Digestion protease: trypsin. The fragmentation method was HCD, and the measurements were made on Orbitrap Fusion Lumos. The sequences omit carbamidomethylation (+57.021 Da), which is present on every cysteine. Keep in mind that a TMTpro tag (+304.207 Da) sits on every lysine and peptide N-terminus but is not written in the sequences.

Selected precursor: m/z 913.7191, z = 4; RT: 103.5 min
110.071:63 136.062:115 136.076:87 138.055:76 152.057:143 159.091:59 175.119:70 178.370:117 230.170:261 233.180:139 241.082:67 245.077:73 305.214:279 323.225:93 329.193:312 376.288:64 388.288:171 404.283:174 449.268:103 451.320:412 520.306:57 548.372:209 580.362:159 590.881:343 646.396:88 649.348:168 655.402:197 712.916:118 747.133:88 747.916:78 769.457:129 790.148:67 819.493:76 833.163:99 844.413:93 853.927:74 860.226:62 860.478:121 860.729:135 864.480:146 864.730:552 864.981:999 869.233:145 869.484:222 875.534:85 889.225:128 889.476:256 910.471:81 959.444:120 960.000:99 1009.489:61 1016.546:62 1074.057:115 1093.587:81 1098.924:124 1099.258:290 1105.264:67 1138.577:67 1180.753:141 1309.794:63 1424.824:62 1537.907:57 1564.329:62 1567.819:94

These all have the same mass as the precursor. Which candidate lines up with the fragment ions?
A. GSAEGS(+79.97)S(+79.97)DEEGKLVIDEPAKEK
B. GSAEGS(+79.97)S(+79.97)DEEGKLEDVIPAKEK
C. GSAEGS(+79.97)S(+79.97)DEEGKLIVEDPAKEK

Option A. Matched ions (b and y): 17 for A, 11 for B and 13 for C.

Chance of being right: 99%
Interpreted peaks: whole tag at 305.214 | b2 at 449.268 | y1 at 451.320 | b3 at 520.306 | y2 at 580.362 | y5(2+) at 590.881 | y6-18(2+) at 646.396 | b4 at 649.348 | y6(2+) at 655.402 | y7(2+) at 712.916 | y12(3+) at 747.133 | y8(2+) at 769.457 | y13(3+) at 790.148 | y14(3+) at 833.163 | y10(2+) at 875.534 | precursor-98(4+) at 889.225 | precursor-98(4+) M+1 at 889.476 | y5 at 1180.753 | y6 at 1309.794 | y7 at 1424.824 | y8 at 1537.907